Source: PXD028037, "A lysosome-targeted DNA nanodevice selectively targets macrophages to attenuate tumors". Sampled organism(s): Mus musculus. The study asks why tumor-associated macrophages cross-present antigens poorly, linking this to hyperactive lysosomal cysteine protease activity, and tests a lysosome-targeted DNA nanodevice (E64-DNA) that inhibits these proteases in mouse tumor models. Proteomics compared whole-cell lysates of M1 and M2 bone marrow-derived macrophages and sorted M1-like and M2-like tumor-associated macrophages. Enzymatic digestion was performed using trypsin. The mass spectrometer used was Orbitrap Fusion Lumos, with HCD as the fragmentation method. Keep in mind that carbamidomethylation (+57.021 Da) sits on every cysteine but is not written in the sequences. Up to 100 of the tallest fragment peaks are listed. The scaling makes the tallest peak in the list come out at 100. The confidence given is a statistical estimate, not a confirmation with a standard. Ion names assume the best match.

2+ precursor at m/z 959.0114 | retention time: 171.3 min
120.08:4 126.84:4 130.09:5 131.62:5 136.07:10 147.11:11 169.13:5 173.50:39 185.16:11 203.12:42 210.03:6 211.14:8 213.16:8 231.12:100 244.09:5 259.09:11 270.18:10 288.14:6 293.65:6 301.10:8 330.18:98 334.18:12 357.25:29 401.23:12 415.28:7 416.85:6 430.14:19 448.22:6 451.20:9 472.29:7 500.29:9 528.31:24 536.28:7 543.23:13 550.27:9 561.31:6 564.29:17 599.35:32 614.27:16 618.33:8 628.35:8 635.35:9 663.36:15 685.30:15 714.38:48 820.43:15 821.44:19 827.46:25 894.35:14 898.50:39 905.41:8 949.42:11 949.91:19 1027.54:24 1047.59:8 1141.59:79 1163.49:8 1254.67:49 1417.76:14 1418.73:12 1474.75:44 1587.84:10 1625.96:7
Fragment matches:
m/z 147.11: y1
m/z 357.25: y3
m/z 528.31: y5
m/z 599.35: y6
m/z 714.38: y7
m/z 827.46: y8
m/z 898.50: y9
m/z 1027.54: y10
m/z 1141.59: y11
m/z 1254.67: y12
m/z 1474.75: y14
m/z 1587.84: y15
m/z 231.12: b2
m/z 330.18: b3
m/z 500.29: b5
m/z 663.36: b6
m/z 130.09: y1-NH3
m/z 203.12: a2
m/z 472.29: a5
m/z 185.16: internal VL-CO
m/z 211.14: internal PL
m/z 213.16: internal VL
m/z 244.09: internal NE
m/z 270.18: internal VLG
m/z 334.18: internal LGY
m/z 136.07: imm. Y
Leading candidate: MVVLGYINEAIDAGNPLK [99%]
Elemental formula: C86H141N21O26S
Calculated mass: 1916.0077 Da
Precursor error: +0.3 ppm
Intensity explained: 65%
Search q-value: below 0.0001
Source protein: Ras GTPase-activating-like protein IQGAP2 (Iqgap2, Q3UQ44)
Location: 454-471
Protein's organism: Mus musculus
Neutral mass: 1916.008 Da
Stretches of unproven order: M1-V2, G14-N15, P16-L17